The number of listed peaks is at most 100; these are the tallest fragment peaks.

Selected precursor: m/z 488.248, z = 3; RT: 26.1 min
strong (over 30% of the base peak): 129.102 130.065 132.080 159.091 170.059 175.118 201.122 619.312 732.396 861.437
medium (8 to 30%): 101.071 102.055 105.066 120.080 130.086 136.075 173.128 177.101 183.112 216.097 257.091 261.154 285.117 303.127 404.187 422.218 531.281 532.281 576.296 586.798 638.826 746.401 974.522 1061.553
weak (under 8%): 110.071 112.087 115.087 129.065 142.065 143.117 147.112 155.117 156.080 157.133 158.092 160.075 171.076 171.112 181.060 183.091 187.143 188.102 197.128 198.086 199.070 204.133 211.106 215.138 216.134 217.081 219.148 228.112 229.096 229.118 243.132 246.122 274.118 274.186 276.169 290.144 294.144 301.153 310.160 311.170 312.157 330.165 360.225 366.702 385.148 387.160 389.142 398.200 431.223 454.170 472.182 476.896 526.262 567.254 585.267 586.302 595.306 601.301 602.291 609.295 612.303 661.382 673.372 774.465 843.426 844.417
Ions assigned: 175.118: y1 +R | 290.144: y2 +D | 404.187: y3 +N | 532.281: y4 +K | 619.312: y5 +S | 310.160: y5++ | 732.396: y6 +L | 366.702: y6++ | 861.437: y7 +E | 431.223: y7++ | 974.522: y8 +I | 1061.553: y9 +S | 531.281: y9++ | 595.306: y10++ +Q | 638.826: y11++ +S | 274.118: b2 +WS | 602.291: b5 +QSI | 844.417: b7 +EL | 158.092: y1-NH3 | 387.160: y3-NH3 | 601.301: y5-H2O | 301.153: y5-H2O++ | 843.426: y7-H2O | 422.218: y7-H2O++ | 586.302: y10-H2O++ | 586.798: y10-NH3++ | 385.148: b3-NH3 | 472.182: b4-NH3 | 585.267: b5-NH3 | 246.122: a2 | 173.128: internal SI-CO | 183.112: internal SI-H2O | 188.102: internal SQ-CO | 198.086: internal SQ-H2O | 201.122: internal SI | 215.138: internal IE-CO | 216.097: internal SQ | 216.134: internal SK | 243.132: internal IE | 285.117: internal SQS-H2O | 303.127: internal SQS | 312.157: internal SIE-H2O | 330.165: internal SIE | 101.071: immonium Q | 102.055: immonium E | 112.087: immonium R-NH3 | 159.091: immonium W
Candidate: WSQSIELSKNDR (99%)
PTMs: none
Calculated mass: 1461.7212 Da
Matched intensity: 59%
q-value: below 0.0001
Taxon: Phaeodactylum tricornutum

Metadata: The sample is from Phaeodactylum tricornutum. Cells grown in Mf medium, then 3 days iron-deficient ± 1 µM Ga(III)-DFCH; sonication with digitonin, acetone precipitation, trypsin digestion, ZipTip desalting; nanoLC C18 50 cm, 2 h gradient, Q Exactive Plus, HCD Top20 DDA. Experimental condition: material: cells. Digestion of the proteins employed trypsin. These spectra were measured on Q Exactive Plus.